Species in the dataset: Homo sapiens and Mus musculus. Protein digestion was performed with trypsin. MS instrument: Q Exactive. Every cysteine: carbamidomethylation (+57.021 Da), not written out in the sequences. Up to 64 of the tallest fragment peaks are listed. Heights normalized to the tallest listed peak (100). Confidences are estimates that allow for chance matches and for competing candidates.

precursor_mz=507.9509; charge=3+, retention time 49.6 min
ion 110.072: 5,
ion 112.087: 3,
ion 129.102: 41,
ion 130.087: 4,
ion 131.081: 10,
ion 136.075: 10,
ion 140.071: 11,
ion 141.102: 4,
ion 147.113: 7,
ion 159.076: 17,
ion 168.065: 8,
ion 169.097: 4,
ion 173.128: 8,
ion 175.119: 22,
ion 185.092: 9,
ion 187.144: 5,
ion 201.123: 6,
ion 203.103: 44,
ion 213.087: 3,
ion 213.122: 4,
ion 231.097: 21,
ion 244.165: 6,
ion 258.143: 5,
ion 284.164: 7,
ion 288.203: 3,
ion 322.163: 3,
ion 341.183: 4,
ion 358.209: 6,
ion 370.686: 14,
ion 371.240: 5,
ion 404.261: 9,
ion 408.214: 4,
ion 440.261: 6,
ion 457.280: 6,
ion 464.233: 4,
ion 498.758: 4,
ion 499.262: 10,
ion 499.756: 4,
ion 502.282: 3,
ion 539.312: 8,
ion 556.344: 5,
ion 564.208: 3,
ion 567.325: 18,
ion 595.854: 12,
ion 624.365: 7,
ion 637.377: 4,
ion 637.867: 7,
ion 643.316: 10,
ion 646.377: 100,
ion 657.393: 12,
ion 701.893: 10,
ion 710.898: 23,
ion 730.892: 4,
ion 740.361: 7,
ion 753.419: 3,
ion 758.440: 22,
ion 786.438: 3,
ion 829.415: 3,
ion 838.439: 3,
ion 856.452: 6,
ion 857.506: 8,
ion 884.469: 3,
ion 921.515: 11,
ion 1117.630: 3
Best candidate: TETIRPASVYTKR, almost certain, 99%
Modified residues: none | Formula: C66H112N20O21 | Calculated monoisotopic mass: 1520.8311 Da | Mass error: -0.1 ppm | Intensity explained: 58% | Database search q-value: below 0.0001 | Protein: Carnitine O-palmitoyltransferase 2, mitochondrial (CPT2, P23786) | Organism: Homo sapiens | Order not fixed by the main ion series: P6-A7, T11-K12
Annotated peaks:
ion 110.072: 5 unassigned,
ion 112.087: 3 imm. R-NH3,
ion 129.102: 41 unassigned,
ion 130.087: 4 unassigned,
ion 131.081: 10 internal-AS-CO,
ion 136.075: 10 imm. Y,
ion 140.071: 11 unassigned,
ion 141.102: 4 internal-PA-CO,
ion 147.113: 7 unassigned,
ion 159.076: 17 internal-AS,
ion 168.065: 8 unassigned,
ion 169.097: 4 internal-PA,
ion 173.128: 8 unassigned,
ion 175.119: 22 y1,
ion 185.092: 9 unassigned,
ion 187.144: 5 unassigned,
ion 201.123: 6 unassigned,
ion 203.103: 44 a2,
ion 213.087: 3 b2-H2O,
ion 213.122: 4 unassigned,
ion 231.097: 21 b2,
ion 244.165: 6 unassigned,
ion 258.143: 5 internal-ASV,
ion 284.164: 7 y4++,
ion 288.203: 3 unassigned,
ion 322.163: 3 unassigned,
ion 341.183: 4 b6-NH3++,
ion 358.209: 6 unassigned,
ion 370.686: 14 unassigned,
ion 371.240: 5 internal-TIR,
ion 404.261: 9 y3,
ion 408.214: 4 unassigned,
ion 440.261: 6 unassigned,
ion 457.280: 6 unassigned,
ion 464.233: 4 unassigned,
ion 498.758: 4 unassigned,
ion 499.262: 10 unassigned,
ion 499.756: 4 unassigned,
ion 502.282: 3 unassigned,
ion 539.312: 8 y9++,
ion 556.344: 5 unassigned,
ion 564.208: 3 unassigned,
ion 567.325: 18 y4,
ion 595.854: 12 y10++,
ion 624.365: 7 unassigned,
ion 637.377: 4 y11-H2O++,
ion 637.867: 7 y11-NH3++,
ion 643.316: 10 unassigned,
ion 646.377: 100 y11++,
ion 657.393: 12 unassigned,
ion 701.893: 10 y12-H2O++,
ion 710.898: 23 y12++,
ion 730.892: 4 unassigned,
ion 740.361: 7 unassigned,
ion 753.419: 3 y6,
ion 758.440: 22 unassigned,
ion 786.438: 3 unassigned,
ion 829.415: 3 unassigned,
ion 838.439: 3 b8-H2O,
ion 856.452: 6 b8,
ion 857.506: 8 unassigned,
ion 884.469: 3 unassigned,
ion 921.515: 11 y8,
ion 1117.630: 3 unassigned